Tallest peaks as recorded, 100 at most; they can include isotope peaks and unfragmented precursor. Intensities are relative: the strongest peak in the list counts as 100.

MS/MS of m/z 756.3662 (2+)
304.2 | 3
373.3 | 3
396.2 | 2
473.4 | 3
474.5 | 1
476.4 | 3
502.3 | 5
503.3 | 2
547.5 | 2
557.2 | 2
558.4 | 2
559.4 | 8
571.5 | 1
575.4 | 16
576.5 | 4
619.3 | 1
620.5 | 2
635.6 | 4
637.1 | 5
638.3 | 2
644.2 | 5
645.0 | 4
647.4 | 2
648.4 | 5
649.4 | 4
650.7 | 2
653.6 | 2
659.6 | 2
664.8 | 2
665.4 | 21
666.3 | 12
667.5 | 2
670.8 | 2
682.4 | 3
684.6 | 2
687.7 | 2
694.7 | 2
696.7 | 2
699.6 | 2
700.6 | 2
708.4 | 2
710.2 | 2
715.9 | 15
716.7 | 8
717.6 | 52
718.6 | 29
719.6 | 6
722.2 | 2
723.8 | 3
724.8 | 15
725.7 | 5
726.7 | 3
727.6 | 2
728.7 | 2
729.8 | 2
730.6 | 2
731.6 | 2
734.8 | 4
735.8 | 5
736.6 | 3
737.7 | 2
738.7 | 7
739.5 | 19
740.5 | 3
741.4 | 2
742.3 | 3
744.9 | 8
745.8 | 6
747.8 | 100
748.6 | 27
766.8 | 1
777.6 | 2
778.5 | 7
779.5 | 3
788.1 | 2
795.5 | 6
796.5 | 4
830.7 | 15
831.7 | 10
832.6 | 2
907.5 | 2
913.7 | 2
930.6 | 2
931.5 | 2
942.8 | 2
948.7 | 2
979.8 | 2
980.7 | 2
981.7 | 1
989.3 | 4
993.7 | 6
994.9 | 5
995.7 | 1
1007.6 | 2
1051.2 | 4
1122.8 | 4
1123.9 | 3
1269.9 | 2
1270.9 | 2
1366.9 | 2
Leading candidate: QNM[+15.9949]EYLPM[+15.9949]GGLVK
Assignment confidence: secure, 99%
Modifications: oxidation on M3 and oxidation on M8 | Chemical formula: C65H106N16O21S2 | Theoretical neutral mass: 1510.7160 Da | Error: +1.2 ppm | Matched intensity: 50% | Bond coverage: 5 of 12 | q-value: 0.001 | Measured neutral mass: 1510.718 Da
Interpreted peaks: 373.3 (b3-NH3), 473.4 (y5), 502.3 (b4-NH3), 503.3 (b4-NH3 M+1), 665.4 (b5-NH3), 666.3 (b5-NH3 M+1), 682.4 (b5), 700.6 (y7-NH3), 717.6 (y7), 718.6 (y7 M+1), 747.8 (precursor-H2O^2), 777.6 (b6-H2O), 778.5 (b6-NH3), 779.5 (b6-NH3 M+1), 795.5 (b6), 796.5 (b6 M+1), 830.7 (y8), 831.7 (y8 M+1), 993.7 (y9), 994.9 (y9 M+1), 1122.8 (y10), 1123.9 (y10 M+1)

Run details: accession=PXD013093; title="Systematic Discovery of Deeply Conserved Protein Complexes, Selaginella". The sample was obtained from Selaginella moellendorffii. Proteolytic enzyme: trypsin. Measurements were performed with Orbitrap Fusion Lumos as the instrument. Fragment m/z values are accurate only to about 0.5.